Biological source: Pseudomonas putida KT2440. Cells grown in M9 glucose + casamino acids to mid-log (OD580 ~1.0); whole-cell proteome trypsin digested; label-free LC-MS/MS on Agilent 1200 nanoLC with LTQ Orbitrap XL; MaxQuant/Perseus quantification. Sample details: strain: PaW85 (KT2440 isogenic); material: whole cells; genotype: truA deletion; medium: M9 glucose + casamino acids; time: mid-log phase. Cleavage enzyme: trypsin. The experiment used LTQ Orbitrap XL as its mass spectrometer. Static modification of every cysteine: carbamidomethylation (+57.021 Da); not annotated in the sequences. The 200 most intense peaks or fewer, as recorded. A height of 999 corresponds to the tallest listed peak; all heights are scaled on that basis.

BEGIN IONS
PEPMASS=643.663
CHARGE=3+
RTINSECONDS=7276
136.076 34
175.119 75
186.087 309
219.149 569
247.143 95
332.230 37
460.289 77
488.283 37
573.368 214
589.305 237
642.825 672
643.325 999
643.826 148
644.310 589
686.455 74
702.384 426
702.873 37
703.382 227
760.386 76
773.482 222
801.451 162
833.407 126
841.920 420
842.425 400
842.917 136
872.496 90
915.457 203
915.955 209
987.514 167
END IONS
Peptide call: VFYDKDCDLSIIQGKK - 0.99
Mods: only the fixed ones
Formula: C86H137N21O27S
Monoisotopic mass: 1927.9713 Da
Cleavages seen: 9 of 15
Protein match: Ketol-acid reductoisomerase (NADP(+)) (ilvC, Q88DZ0)
Position in protein: 3-18
Taxon: Pseudomonas putida
Order taken from the database: K5-L9, G14-K16
What each peak is: 219.149: a2; 841.920: y14(2+); 842.425: y14(2+) M+1; 773.482: y7; 573.368: y5; 915.955: y15(2+) M+1; 915.457: y15(2+); 833.407: y14-NH3(2+); 247.143: b2; 460.289: y4; 760.386: y13(2+); 686.455: y6; 332.230: y3; 702.873: y12(2+); 136.076: Y immonium
Likely co-fragmented peptide: ANLDAVLANTQR, charge 2, m/z 643.35; its peaks: 175.119: y1; 186.087: b2; 589.305: y5; 702.384: y6; 801.451: y7; 872.496: y8; 987.514: y9